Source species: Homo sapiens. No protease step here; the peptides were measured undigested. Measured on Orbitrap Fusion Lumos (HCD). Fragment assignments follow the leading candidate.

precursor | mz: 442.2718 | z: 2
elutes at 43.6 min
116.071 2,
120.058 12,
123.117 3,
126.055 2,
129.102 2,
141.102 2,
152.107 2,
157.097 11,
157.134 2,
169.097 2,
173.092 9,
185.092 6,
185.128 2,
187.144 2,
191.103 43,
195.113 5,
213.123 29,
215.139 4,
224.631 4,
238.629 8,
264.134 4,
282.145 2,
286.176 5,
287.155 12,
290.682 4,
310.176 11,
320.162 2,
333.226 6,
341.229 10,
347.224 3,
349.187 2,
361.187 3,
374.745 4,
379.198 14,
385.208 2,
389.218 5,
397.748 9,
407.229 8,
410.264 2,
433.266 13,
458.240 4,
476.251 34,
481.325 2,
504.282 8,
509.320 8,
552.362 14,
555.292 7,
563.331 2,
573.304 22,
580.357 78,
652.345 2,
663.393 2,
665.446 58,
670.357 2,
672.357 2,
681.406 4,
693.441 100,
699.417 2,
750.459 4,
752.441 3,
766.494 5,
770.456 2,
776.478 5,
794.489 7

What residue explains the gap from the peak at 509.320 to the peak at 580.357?
Taking the difference yields 71.037, in agreement with alanine (A), residue mass 71.037.

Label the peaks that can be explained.
PA-CO internal at 141.10, a2 at 157.13, PA internal at 169.10, y2-H2O at 173.09, b2 at 185.13, LT-CO internal at 187.14, y2 at 191.10, LT internal at 215.14, y3-H2O at 286.18, b6++ at 290.68, b3 at 341.23, b7++ at 347.22, b8++ at 397.75, parent-H2O++ at 433.27, a5 at 481.33, b5 at 509.32, a6 at 552.36, b6-NH3 at 563.33, b6 at 580.36, a7 at 665.45, y7-H2O at 681.41, b7 at 693.44, y7 at 699.42, y8-H2O at 752.44, a8 at 766.49, y8 at 770.46, b8-H2O at 776.48, b8 at 794.49

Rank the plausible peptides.
LARPAALTA
How sure: 99%

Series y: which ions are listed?
y2, y7 and y8.

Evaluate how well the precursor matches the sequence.
The m/z calculates to 442.2716, so the error is +0.4 ppm.

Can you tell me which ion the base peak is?
The peak at m/z 693.441 is the ion b7, which here means the first 7 residues (LARPAAL), charge 1+.

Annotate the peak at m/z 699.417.
You are looking at y7 at m/z 699.417, which corresponds to the last 7 residues (RPAALTA), charge 1+.